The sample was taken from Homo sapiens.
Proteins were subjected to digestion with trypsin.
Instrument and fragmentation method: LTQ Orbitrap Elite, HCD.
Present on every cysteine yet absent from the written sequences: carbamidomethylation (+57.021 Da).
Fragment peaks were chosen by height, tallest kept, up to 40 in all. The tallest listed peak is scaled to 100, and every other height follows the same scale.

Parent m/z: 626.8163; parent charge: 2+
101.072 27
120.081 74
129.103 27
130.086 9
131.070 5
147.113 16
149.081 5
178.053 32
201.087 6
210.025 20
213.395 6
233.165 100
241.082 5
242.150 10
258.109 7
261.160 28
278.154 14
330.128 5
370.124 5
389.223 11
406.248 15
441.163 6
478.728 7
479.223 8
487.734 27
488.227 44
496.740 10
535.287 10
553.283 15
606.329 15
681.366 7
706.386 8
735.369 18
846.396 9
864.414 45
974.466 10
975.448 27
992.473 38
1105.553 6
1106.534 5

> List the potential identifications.
FLQEEAEKMK
Estimated confidence: confident

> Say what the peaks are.
101.072 [imm. Q], 120.081 [imm. F], 129.103 [y1-H2O], 130.086 [y1-NH3], 147.113 [y1], 201.087 [internal EA], 233.165 [a2], 242.150 [internal LQ], 258.109 [internal QE], 261.160 [b2], 278.154 [y2], 330.128 [internal EEA], 389.223 [b3], 406.248 [y3], 487.734 [y8-H2O^2+], 488.227 [y8-NH3^2+], 496.740 [y8^2+], 535.287 [y4], 553.283 [y9^2+], 606.329 [y5], 735.369 [y6], 846.396 [y7-H2O], 864.414 [y7], 974.466 [y8-H2O], 975.448 [y8-NH3], 992.473 [y8], 1105.553 [y9]

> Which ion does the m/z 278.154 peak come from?
At m/z 278.154 the ion is y2, which denotes the last 2 residues (MK), charge 1+.

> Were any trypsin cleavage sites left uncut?
Missed sites: 1, after K8.

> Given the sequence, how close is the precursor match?
Theoretical m/z 626.8157; mass error +0.9 ppm.